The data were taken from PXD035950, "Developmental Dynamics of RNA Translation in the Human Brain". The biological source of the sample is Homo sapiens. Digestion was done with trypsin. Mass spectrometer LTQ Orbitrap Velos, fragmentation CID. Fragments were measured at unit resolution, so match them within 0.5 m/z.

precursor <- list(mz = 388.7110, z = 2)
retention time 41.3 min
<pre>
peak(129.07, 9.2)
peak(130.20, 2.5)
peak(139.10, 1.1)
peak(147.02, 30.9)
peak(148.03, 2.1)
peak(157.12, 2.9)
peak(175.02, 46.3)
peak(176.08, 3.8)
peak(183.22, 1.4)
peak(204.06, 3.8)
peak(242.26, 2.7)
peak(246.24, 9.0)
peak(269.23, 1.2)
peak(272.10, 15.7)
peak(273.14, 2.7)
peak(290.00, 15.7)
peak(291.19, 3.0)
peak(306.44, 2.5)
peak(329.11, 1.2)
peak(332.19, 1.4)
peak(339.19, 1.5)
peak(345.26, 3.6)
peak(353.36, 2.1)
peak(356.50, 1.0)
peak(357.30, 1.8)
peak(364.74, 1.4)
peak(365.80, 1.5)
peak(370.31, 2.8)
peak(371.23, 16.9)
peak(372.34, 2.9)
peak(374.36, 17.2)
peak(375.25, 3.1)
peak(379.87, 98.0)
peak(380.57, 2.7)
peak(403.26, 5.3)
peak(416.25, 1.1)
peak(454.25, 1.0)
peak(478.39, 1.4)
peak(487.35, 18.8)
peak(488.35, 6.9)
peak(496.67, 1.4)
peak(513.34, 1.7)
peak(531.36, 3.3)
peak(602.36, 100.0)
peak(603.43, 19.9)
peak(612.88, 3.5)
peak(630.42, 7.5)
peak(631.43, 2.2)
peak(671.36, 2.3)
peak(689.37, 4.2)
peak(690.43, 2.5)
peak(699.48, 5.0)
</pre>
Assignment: SSDIQVK
Chance of being right: 99%
Other contenders: none found
Mods: none
Precursor error: -0.2 ppm
Matched intensity: 83%
Backbone bonds with an ion: 6 of 6
Cleavage: one end was not made by the enzyme
Residues whose order the peaks leave open: none
Assigned peaks: 129.07 is y1-H2O, 147.02 is y1 or a2, 157.12 is b2-H2O, 175.02 is b2, 246.24 is y2, 272.10 is b3-H2O, 290.00 is b3, 345.26 is y6++, 374.36 is y3, 379.87 is precursor-H2O++, 403.26 is b4, 487.35 is y4, 488.35 is y4 13C, 531.36 is b5, 602.36 is y5, 603.43 is y5 13C, 630.42 is b6, 631.43 is b6 13C, 671.36 is y6-H2O, 689.37 is y6